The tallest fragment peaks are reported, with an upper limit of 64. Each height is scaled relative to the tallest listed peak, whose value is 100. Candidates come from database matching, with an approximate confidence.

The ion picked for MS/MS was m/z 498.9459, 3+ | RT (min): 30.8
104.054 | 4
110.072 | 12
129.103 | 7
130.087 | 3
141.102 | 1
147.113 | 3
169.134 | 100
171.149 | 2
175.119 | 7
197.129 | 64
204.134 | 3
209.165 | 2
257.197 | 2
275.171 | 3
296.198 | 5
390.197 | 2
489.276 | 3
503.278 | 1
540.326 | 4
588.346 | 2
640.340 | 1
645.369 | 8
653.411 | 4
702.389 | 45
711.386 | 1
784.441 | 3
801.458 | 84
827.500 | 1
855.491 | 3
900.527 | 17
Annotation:
ion	m/z
y1	147.113
y2	204.134
y3	275.171
y4	390.197
y5	503.278
y6	640.340
y7	711.386
b5	540.326
b6	653.411
b7	784.441
b8	855.491
y1-H2O	129.103
y1-NH3	130.087
imm M	104.054
imm H	110.072
Potential peptides:
* VRNIGIMAHIDAGK (90%)
Formula: C64H111N21O18S
Theoretical neutral mass: 1493.8137 Da
Error: +1.5 ppm
Explained intensity: 13%
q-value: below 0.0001

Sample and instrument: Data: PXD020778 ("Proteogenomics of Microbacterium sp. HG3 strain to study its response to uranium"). Source organism: Microbacterium sp. Conditions of this sample: strain: HG3. Digestion protease: trypsin. Note that the instrument was Q Exactive HF.